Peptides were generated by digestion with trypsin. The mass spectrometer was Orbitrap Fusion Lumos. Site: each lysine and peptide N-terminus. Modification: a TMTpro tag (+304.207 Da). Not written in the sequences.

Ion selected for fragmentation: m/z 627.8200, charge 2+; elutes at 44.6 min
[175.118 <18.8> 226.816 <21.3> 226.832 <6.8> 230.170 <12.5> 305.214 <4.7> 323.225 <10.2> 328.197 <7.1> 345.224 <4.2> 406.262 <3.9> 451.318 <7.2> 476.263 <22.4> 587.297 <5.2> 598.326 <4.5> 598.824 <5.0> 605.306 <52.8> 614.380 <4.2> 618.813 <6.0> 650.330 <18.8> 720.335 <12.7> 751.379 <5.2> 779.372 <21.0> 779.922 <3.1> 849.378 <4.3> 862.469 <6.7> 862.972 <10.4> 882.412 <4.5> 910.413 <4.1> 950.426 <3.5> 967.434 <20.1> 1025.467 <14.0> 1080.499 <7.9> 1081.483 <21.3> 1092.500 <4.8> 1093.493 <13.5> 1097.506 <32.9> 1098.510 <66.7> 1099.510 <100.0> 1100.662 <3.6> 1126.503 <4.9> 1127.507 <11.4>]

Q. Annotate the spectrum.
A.
175.12 y1
305.21 intact tag
328.20 y3-NH3
345.22 y3
406.26 b1
476.26 y4
587.30 y5-H2O
605.31 y5
618.81 precursor-H2O++
650.33 b3
720.34 y6
751.38 a4
779.37 b4
849.38 y7
882.41 a5
910.41 b5
967.43 b6

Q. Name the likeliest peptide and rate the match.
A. TEDEMGLR, very strong

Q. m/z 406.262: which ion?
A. The annotation at m/z 406.262 is b1, which stands for the first residue (T), charge 1+.